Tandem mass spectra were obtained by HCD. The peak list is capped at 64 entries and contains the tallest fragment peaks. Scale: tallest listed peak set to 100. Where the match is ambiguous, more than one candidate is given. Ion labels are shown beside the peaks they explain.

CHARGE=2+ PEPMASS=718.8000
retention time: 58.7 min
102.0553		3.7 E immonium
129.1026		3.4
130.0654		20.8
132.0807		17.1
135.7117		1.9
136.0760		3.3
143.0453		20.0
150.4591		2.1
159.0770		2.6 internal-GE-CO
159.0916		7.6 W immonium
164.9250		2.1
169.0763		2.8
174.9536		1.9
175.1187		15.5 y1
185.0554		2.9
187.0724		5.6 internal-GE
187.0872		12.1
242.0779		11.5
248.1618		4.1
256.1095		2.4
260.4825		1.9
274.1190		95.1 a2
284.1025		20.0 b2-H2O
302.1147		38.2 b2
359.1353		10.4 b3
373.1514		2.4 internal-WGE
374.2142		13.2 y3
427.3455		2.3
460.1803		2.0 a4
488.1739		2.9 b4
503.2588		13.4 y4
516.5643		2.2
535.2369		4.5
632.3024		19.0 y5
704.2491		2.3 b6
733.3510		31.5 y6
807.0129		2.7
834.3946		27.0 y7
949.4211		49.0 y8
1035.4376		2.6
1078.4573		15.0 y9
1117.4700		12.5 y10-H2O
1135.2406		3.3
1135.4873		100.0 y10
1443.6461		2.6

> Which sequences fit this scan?
DWGEDTTEEAQR - 99%